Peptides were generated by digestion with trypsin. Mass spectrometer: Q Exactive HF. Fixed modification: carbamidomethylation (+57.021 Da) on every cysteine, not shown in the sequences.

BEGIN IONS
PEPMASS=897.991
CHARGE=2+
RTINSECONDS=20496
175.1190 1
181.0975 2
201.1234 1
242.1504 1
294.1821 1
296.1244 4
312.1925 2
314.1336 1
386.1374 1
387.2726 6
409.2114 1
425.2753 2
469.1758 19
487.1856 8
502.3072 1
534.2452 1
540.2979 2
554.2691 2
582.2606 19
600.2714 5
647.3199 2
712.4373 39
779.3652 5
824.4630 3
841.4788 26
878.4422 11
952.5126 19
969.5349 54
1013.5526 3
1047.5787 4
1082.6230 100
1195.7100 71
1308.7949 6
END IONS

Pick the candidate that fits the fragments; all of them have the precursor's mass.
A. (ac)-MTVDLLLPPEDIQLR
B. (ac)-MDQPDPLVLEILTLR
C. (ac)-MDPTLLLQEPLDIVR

It's C: (ac)-MDPTLLLQEPLDIVR. Number of matched b and y ions: 1 for A, 1 for B and 12 for C.

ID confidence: secure
What each peak is: y(1) at 175.1190, internal LQ at 242.1504, internal PTL-H2O at 294.1821, internal DPT-H2O at 296.1244, internal PTL at 312.1925, internal DPT at 314.1336, b(3) at 386.1374, y(3) at 387.2726, internal PTLL at 425.2753, b(4)-H2O at 469.1758, b(4) at 487.1856, y(4) at 502.3072, b(5)-H2O at 582.2606, b(5) at 600.2714, y(6) at 712.4373, y(7)-NH3 at 824.4630, y(7) at 841.4788, y(8)-NH3 at 952.5126, y(8) at 969.5349, y(9) at 1082.6230, y(10) at 1195.7100, y(11) at 1308.7949